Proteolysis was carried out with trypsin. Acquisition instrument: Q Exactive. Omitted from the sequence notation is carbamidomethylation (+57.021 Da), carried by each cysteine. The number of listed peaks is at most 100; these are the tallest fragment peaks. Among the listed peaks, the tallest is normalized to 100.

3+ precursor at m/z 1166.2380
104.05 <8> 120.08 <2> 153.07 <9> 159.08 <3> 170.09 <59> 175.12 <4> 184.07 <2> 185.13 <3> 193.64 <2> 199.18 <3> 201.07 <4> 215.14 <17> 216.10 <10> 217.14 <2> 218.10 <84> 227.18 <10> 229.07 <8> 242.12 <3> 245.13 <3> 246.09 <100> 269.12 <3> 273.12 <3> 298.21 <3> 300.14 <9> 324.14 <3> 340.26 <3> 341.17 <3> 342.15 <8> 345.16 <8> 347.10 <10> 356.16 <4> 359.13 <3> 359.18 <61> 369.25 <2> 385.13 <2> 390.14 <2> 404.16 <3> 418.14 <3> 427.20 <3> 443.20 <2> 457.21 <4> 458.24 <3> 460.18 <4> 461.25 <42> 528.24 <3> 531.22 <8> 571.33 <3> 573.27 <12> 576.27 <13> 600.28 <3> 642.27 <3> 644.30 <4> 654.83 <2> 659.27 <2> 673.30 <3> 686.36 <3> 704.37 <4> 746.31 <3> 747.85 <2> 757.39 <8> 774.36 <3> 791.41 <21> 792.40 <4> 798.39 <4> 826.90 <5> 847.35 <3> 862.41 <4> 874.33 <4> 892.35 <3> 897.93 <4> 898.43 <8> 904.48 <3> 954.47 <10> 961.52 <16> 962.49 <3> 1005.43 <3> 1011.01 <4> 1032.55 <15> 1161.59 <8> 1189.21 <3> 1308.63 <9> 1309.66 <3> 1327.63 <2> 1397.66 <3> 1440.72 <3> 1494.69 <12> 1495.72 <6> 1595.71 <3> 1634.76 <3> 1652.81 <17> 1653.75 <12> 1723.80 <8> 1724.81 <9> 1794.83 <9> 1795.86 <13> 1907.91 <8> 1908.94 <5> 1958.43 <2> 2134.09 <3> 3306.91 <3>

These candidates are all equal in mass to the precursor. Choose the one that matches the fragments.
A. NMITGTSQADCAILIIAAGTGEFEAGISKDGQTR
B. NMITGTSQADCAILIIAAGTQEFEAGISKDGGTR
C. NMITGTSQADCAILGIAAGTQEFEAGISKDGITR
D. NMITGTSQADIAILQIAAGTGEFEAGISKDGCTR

A (NMITGTSQADCAILIIAAGTGEFEAGISKDGQTR).

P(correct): 99%
Fragment annotation:
  246.09 b(2)+
  218.10 a(2)+
  359.18 b(3)+
  461.25 y(4)+
  791.41 y(7)+
  215.14 IT internal
  1652.81 y(16)+
  961.52 y(9)+
  1032.55 y(10)+
  576.27 y(5)+
  216.10 SQ internal
  954.47 y(19)++
  227.18 IL internal
  347.10 ADC internal
  1724.81 y(17)+ isotope
  1794.83 y(18)+
  898.43 y(18)++ isotope
  229.07 b(2)-NH3+
  345.16 CAI internal
  1723.80 y(17)+
  342.15 b(3)-NH3+
  104.05 imm M
  1161.59 y(11)+
  826.90 y(16)++
  175.12 y(1)+
  704.37 y(6)+
  897.93 y(18)++
  1011.01 y(20)++
  862.41 y(17)++
  798.39 y(15)++
  458.24 CAIL internal
  686.36 y(6)-H2O+
  159.08 TG internal
  298.21 AIL internal
  904.48 y(8)+
  199.18 IL-CO internal
  418.14 ADCA internal
  341.17 b(3)-H2O+
  185.13 AI internal
  1634.76 y(16)-H2O+
  600.28 b(6)-H2O+
  340.26 ILI internal
  2134.09 y(21)+
  245.13 MI internal
  774.36 y(7)-NH3+
  217.14 MI-CO internal
  747.85 y(14)++
  654.83 y(12)++
  443.20 b(4)-NH3+
  369.25 IIAA internal
  120.08 imm F